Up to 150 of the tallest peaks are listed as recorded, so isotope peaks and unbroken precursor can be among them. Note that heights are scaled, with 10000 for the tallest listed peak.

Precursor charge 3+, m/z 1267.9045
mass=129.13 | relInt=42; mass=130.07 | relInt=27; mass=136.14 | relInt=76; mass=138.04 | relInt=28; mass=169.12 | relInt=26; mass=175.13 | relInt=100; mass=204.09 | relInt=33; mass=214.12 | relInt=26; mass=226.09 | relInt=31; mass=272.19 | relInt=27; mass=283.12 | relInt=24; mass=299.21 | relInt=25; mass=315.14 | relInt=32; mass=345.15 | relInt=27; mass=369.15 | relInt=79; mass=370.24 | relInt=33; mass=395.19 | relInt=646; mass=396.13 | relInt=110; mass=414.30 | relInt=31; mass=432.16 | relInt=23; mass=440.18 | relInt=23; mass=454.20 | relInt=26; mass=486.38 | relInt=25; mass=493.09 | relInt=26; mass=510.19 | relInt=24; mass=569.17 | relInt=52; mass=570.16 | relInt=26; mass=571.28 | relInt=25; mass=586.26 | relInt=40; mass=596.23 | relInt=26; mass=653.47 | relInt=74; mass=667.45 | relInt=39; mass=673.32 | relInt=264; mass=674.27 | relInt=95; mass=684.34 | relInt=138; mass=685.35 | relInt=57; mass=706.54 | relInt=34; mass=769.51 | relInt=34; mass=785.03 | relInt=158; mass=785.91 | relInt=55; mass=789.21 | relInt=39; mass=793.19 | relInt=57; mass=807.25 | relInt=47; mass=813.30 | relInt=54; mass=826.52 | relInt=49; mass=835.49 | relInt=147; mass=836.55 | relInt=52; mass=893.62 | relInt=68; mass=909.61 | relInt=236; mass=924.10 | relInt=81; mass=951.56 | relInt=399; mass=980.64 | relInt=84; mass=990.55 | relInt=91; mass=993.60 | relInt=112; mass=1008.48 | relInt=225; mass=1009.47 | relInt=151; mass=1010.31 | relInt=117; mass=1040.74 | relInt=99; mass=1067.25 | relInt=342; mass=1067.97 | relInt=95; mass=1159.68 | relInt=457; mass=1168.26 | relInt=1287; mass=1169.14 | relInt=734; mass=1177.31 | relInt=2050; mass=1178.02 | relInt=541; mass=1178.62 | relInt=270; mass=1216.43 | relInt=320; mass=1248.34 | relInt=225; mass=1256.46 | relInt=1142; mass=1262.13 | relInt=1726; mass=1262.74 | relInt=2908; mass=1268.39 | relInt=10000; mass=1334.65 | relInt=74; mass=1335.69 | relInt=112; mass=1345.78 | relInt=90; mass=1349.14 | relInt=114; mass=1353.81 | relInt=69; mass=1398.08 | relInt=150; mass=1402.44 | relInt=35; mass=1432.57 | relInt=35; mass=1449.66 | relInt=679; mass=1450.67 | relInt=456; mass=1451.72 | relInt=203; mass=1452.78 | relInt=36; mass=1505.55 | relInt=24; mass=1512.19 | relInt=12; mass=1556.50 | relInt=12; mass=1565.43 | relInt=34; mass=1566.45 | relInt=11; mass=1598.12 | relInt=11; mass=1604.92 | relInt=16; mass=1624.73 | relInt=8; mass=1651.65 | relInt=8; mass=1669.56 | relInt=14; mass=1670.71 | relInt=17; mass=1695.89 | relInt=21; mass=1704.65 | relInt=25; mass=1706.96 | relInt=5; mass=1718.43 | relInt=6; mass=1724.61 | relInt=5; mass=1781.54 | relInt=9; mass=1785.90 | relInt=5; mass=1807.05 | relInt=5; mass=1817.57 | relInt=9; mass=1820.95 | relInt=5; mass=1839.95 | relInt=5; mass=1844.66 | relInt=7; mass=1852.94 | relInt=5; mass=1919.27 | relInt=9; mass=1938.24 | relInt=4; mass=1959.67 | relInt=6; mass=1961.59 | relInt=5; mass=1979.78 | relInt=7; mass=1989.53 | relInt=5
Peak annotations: imm Y = 136.14 | y(1) = 175.13 | y(3) = 395.19 | y(3) iso1 = 396.13 | y(5) = 673.32 | y(5) iso1 = 674.27 | y(20)^3+ = 785.03 | y(14)^2+ = 835.49 | b(16)^2+ = 909.61 | y(8)-H2O = 990.55 | y(8) = 1008.48 | y(8) iso1 = 1009.47 | b(19)^2+ = 1067.25 | y(20)-H2O^2+ = 1168.26 | y(20)^2+ = 1177.31 | y(30)^3+ = 1178.02 | b(12) = 1334.65 | b(25)^2+ = 1398.08 | b(13) = 1449.66 | b(13) iso1 = 1450.67
Assignment: RGGPPFAFVEFEDPRDAEDAVYGRDGYDYDGYR
Est. probability: 90%
Modifications: none
Formula: C170H233N45O56
Calculated monoisotopic mass: 3800.6768 Da
Error: +3.9 ppm
Explained intensity: 27%
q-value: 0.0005
Residues whose order the peaks leave open: R1-G3, P4-E12, P14-D16, A17-D19, A20-D25, G26-D28, Y29-D30, G31-Y32

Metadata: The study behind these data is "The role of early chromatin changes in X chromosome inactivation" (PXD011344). The specimen is from Mus musculus. The study examines the order of chromatin and transcription changes during X chromosome loss of activity, induced by doxycycline-driven Xist expression in female mouse embryonic stem cells. To find HDAC3 interaction partners, anti-FLAG immunoprecipitations from endogenously 3xFLAG-tagged HDAC3 cells were compared with untagged parental cells by label-free mass spectrometry, in five replicates each. Sample conditions: strain: TX1072 female embryonic stem cell line or derived clone; material: embryonic stem cell nuclear extract; extract: anti-FLAG immunoprecipitation, on-bead digest. For digestion, trypsin was used. The mass spectrometer used was Orbitrap Fusion, with HCD as the fragmentation method. MS2 resolution: low (0.5 m/z tolerance).